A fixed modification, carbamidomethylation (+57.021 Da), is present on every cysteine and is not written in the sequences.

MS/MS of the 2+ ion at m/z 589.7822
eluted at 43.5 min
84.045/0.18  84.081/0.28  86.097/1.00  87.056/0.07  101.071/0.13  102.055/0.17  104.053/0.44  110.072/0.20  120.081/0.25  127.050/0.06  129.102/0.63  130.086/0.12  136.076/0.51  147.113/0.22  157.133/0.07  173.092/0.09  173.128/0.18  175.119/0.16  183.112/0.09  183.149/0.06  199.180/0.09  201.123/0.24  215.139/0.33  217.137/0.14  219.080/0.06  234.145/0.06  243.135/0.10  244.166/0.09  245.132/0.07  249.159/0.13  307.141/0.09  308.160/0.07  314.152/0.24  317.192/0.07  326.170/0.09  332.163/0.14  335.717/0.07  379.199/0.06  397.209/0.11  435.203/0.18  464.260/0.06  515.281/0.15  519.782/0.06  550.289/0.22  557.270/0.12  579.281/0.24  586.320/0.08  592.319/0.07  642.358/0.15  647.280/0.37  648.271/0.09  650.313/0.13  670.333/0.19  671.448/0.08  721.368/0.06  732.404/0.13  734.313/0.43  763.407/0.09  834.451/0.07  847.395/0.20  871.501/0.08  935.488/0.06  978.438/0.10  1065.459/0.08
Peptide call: LSMLSPDGACK - 99%
Elemental formula: C48H83N13O17S2; Monoisotopic mass: 1177.5471 Da; Error: +2.3 ppm; Explained intensity: 47%; Protein match: Fatty acid synthase (100121447, A0A7M7GC03); Protein's organism: Nasonia vitripennis; Measured neutral mass: 1177.550 Da
Fragment annotation: immonium K-NH3 (84.081), immonium L/I (86.097), immonium M (104.053), y1-H2O (129.102), y1-NH3 (130.086), y1 (147.113), a2 (173.128), b2-H2O (183.112), b2 (201.123), y2 (307.141), b3-H2O (314.152), b3 (332.163), y4 (435.203), y6 (647.280), y7 (734.313), y8 (847.395), y9 (978.438), y10 (1065.459)

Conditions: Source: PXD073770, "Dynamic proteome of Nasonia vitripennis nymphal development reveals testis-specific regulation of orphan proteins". The sample was sourced from Nasonia vitripennis. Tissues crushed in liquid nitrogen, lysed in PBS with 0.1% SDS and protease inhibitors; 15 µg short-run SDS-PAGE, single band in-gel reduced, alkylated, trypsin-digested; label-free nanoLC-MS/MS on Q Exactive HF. Digestion of the proteins employed trypsin. The measurements were made on Q Exactive HF.